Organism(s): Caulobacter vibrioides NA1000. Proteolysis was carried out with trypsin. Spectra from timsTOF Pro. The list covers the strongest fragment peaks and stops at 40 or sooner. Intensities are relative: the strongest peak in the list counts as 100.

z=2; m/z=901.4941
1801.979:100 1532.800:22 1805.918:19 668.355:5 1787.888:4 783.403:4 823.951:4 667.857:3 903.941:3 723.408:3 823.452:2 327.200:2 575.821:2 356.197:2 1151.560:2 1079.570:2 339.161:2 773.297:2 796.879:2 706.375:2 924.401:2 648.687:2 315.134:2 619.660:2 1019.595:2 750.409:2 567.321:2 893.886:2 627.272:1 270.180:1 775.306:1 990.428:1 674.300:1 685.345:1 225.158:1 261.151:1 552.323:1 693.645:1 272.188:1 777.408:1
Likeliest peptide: GVIPTPSAPAKPPEAQGGK
Estimated confidence: probable, 90%
Mods: none
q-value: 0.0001
Protein's organism: Caulobacter vibrioides
Order taken from the database: G1-V2, P4-T5, P6-S7, P9-K11, P12-Q16, G17-K19
Ions assigned: 261.151 y3; 270.180 b3; 575.821 y12++; 667.857 y14++; 668.355 y14++ iso1; 723.408 b8; 783.403 y8; 823.452 y17++; 823.951 y17++ iso1; 1019.595 b11; 1079.570 y11; 1532.800 y16; 1801.979 precursor